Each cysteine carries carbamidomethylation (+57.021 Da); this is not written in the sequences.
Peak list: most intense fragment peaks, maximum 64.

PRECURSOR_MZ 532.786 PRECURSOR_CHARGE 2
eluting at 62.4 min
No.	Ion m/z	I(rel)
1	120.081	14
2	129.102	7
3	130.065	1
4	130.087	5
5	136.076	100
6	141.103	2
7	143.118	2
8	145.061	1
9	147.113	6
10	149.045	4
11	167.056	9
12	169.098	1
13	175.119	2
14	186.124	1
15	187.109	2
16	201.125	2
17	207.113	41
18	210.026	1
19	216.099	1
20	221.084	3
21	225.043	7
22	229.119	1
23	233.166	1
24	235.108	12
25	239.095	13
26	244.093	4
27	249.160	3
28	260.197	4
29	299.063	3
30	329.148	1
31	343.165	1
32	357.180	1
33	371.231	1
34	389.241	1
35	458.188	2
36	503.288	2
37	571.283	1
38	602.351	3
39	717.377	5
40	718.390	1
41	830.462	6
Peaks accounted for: y1-H2O (129.102), y1-NH3 (130.087), imm. Y (136.076), y1 (147.113), internal LD-CO (201.125), a2 (207.113), internal NE-CO (216.099), internal LD (229.119), b2 (235.108), internal NE (244.093), y2 (260.197), internal DVN (329.148), internal NEL (357.180), y3-H2O (371.231), y3 (389.241), internal DVNE (458.188), y4 (503.288), y5 (602.351), y6 (717.377), y7 (830.462)
Top candidate: AYLDVNELK (0.99)
PTMs: none; Matched intensity: 73%; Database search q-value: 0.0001; Protein match: Pappalysin-1 (PAPPA, Q13219); Location: 494-502; Taxon: Homo sapiens; Precursor neutral mass: 1063.557 Da; Residues the ladder does not order: A1-Y2

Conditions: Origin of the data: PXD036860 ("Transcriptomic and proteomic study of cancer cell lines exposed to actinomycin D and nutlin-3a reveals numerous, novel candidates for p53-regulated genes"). Sample species: Homo sapiens. Sample details: strain: A549; time: 48 h; medium: DMEM + 10% FBS 24 h, then serum-free DMEM 24 h. enzyme=trypsin. Spectra from Q Exactive, fragmentation method HCD.